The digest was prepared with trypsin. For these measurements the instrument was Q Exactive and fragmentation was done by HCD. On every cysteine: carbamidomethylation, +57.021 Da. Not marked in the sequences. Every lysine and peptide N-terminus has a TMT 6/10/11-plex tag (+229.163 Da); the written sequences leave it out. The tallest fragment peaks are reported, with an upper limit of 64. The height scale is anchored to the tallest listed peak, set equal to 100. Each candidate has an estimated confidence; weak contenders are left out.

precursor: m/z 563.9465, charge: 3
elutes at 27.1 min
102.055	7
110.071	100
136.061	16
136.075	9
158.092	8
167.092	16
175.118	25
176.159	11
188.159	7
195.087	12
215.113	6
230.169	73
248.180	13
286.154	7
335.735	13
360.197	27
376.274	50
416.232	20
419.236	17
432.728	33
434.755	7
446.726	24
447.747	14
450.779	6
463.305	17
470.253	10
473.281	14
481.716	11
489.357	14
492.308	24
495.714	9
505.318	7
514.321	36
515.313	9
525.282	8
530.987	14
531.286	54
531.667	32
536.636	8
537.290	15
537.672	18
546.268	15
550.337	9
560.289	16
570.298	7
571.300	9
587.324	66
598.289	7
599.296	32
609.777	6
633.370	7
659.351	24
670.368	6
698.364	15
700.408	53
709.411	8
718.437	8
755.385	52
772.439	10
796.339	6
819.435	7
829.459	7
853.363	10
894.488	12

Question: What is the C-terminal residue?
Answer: Residue: arginine (R).

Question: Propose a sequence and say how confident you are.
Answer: GNS(+79.97)EVGHLNIGAGR, probability 99%

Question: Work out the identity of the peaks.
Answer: 102.06: E immonium, 110.07: H immonium, 158.09: y1-17, 167.09: int. GH-28, 175.12: y1, 195.09: int. GH, 215.11: y2-17, 230.17: intact tag, 286.15: y3-17, 360.20: y4, 419.24: y8^2, 446.73: b7-98^2, 447.75: y9^2, 470.25: b3-98, 473.28: y5, 495.71: b7^2, 531.29: precursor-98^3, 560.29: b9-98^2, 570.30: y6-17, 587.32: y6, 599.30: b4-98, 698.36: b5-98, 700.41: y7, 755.39: b6-98, 796.34: b5, 853.36: b6, 894.49: y9

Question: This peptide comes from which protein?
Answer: 2,3-bisphosphoglycerate-independent phosphoglycerate mutase (gpmI, Q97L53), residues 60 to 73.

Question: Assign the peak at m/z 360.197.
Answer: m/z 360.197 is assigned as y4, that is, the last 4 residues (GAGR), charge 1+.

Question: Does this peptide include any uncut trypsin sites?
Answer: Missed sites: 0.

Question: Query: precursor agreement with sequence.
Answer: A theoretical m/z of 563.9472 puts the error at -1.3 ppm.